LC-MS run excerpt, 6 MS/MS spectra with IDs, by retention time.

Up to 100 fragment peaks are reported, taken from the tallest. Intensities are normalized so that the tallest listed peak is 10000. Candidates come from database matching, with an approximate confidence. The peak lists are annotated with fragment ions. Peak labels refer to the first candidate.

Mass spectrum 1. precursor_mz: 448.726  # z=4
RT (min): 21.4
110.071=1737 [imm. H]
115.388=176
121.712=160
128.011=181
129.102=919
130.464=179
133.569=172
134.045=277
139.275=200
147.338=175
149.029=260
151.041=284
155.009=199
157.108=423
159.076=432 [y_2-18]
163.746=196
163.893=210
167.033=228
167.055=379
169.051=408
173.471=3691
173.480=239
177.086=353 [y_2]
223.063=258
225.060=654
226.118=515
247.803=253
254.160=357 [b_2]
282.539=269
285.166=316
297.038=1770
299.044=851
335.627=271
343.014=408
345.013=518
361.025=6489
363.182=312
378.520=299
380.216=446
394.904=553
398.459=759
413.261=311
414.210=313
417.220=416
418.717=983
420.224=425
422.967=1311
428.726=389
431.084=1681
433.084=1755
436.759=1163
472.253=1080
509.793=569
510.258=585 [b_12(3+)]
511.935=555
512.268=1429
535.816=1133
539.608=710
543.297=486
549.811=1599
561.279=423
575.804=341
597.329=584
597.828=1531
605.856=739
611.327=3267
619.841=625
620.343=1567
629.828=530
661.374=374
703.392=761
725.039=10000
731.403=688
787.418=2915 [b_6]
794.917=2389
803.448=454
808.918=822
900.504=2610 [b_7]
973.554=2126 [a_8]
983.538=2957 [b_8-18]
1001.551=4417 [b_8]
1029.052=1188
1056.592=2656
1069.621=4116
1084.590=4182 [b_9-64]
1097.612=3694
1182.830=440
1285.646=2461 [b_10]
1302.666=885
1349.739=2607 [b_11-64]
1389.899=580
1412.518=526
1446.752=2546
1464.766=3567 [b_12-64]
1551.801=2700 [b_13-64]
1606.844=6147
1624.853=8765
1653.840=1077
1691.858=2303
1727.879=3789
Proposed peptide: RPFERTITM[Oxidation]HKDSTG
Reliability: 90%
Not ruled out: none close
PTMs: oxidation on M9
Theoretical neutral mass: 1790.8734 Da
Protein's organism: Homo sapiens

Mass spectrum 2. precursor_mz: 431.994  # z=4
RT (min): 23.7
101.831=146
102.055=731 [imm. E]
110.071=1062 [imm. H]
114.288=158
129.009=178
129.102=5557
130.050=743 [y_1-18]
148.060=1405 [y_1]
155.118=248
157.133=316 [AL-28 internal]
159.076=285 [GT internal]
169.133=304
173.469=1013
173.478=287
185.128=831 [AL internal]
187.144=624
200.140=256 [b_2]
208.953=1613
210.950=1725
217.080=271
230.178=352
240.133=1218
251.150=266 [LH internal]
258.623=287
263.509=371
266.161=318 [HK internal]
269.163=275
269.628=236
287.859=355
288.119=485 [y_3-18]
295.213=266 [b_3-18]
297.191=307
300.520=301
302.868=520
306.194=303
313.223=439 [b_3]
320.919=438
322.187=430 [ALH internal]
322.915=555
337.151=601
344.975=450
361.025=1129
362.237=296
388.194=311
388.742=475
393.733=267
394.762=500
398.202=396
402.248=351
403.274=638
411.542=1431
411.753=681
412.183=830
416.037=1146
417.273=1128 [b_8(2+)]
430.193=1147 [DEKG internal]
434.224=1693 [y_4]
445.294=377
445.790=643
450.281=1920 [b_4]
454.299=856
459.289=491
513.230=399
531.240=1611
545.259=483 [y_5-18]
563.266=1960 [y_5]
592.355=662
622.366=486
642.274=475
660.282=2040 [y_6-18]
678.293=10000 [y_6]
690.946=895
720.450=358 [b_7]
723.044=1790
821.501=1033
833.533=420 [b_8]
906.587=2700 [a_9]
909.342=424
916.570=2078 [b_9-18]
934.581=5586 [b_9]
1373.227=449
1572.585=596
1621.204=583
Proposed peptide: KALHKAALTIDEKGTE
Reliability: 99%
Not ruled out: none close
PTMs: none
Theoretical neutral mass: 1723.9468 Da
Protein's organism: Bos taurus

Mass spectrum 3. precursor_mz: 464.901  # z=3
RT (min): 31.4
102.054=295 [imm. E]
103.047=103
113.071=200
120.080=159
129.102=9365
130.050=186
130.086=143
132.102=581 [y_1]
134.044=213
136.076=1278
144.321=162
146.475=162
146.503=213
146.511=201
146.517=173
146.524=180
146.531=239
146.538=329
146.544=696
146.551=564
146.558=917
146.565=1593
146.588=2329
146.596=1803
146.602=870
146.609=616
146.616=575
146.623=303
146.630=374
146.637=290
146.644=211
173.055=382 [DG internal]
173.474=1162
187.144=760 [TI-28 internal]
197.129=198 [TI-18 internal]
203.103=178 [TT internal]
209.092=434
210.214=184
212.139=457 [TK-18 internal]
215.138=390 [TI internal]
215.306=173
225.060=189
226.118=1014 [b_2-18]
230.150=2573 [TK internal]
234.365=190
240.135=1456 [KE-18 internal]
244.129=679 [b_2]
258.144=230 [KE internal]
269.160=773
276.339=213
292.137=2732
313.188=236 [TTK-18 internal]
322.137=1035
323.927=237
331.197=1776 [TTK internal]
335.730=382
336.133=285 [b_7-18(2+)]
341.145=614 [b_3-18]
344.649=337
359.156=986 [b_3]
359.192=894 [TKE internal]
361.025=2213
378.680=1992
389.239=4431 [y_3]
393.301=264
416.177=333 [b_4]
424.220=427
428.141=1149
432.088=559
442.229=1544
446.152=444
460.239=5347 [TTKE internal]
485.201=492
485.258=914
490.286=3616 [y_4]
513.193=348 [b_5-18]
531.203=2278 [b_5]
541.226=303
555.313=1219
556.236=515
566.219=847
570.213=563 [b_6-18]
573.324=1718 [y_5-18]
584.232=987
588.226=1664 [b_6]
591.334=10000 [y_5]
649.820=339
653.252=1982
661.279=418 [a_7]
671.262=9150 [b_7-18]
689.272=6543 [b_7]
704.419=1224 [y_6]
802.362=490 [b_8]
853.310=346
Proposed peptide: DKDGDGTITTKEL
Reliability: 99%
Not ruled out: none close
PTMs: none
Theoretical neutral mass: 1391.6780 Da
Protein's organism: Homo sapiens

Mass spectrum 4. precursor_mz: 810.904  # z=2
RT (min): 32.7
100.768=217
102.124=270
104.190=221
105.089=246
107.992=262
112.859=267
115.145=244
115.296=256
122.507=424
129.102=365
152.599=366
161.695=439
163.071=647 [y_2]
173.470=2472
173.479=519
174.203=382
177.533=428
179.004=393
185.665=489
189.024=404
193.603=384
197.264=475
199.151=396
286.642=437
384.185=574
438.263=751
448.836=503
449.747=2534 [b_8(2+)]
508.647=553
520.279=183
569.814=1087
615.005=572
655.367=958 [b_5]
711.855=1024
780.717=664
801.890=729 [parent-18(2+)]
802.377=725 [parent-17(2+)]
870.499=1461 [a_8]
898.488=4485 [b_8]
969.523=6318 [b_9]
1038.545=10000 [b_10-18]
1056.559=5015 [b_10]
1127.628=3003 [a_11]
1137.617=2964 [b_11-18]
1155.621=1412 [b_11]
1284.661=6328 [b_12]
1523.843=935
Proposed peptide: LRHTFSGVASVESSSG
Reliability: 90%
Not ruled out: none close
PTMs: none
Theoretical neutral mass: 1619.7903 Da
Protein's organism: Bos taurus

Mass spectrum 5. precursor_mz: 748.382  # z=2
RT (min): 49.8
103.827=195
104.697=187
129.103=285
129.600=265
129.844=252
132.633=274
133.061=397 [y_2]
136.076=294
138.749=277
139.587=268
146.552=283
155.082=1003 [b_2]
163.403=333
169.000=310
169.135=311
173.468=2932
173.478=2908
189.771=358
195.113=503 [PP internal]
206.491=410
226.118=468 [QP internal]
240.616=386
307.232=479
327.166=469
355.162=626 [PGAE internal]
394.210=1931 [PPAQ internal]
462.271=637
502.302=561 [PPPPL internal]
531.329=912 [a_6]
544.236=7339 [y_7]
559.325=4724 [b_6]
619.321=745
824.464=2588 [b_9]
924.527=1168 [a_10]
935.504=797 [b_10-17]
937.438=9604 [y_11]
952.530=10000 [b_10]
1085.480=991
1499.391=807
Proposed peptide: GPPPPLPPAQPGAEGGG
Reliability: 90%
Not ruled out: none close
PTMs: none
Theoretical neutral mass: 1494.7467 Da

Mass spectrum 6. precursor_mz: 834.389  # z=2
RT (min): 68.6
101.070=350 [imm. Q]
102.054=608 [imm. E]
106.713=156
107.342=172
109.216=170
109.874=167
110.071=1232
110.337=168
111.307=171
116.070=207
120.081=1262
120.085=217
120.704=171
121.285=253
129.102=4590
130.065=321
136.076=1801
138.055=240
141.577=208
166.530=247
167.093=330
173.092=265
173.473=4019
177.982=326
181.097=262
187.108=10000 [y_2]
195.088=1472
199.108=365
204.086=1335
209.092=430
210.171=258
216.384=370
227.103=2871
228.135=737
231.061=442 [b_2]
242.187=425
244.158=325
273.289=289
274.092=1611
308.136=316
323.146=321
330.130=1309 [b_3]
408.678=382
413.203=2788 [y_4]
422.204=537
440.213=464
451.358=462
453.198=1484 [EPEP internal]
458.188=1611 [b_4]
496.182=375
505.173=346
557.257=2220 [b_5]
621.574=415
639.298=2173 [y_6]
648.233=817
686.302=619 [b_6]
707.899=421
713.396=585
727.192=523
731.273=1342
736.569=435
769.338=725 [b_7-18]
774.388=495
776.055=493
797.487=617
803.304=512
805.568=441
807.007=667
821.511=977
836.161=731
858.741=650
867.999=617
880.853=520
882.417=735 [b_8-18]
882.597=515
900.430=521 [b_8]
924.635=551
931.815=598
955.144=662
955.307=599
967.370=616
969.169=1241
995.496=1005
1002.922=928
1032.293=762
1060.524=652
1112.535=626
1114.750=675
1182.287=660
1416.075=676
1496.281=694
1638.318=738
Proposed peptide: DDVQVETIEPEPEPA
Reliability: 99%
Not ruled out: none close
PTMs: none
Theoretical neutral mass: 1666.7574 Da
Protein's organism: Homo sapiens

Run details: organism=Homo sapiens. Peptides presented by HLA-DQ8 were immunopurified from one EBV-transformed B lymphoblastoid cell line to identify linear, spliced and modified peptides. The design is a single sample split into HPLC fractions, with no comparison between conditions. Experimental condition: material: B lymphoblastoid cells (EBV-transformed), HLA-DQ8 immunopurified peptides; extract: anti-HLA-DQ immunoaffinity, acid elution. Digestion: none; peptides measured without protease treatment. For these measurements the instrument was Orbitrap Fusion.